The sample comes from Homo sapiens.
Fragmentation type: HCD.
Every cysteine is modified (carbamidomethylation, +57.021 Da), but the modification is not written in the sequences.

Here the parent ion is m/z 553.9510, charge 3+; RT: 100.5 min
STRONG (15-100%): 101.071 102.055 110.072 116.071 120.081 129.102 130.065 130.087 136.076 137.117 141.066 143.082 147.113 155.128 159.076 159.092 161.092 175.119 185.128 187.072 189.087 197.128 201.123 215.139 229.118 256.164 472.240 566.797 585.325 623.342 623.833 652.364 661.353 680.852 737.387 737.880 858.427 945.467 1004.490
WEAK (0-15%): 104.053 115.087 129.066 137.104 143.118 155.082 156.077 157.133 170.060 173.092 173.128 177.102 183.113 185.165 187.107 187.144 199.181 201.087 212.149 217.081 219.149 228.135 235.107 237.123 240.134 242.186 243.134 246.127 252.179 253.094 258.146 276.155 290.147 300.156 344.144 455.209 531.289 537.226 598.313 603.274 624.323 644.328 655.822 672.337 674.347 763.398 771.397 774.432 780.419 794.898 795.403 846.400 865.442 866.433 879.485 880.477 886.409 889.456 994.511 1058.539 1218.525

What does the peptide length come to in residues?
15 residues in total.

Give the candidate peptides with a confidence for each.
ADIDLKDDLGNTLEK
Confidence: almost certain

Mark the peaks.
m/z 129.10: y1-18
m/z 102.06: immonium E
m/z 159.08: a2
m/z 661.35: y6
m/z 187.07: b2
m/z 680.85: y12^2
m/z 1004.49: y9
m/z 147.11: y1
m/z 737.39: y13^2
m/z 472.24: int DLKD
m/z 623.34: y11^2
m/z 566.80: y10^2
m/z 130.09: y1-17
m/z 886.41: b8
m/z 276.16: y2
m/z 344.14: int DID
m/z 258.15: y2-18
m/z 774.43: y7
m/z 889.46: y8
m/z 300.16: b3
m/z 672.34: y12-17^2
m/z 644.33: y6-17

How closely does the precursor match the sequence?
The computed m/z is 553.9527; the error is therefore -3.1 ppm.

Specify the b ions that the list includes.
b2, b3 and b8.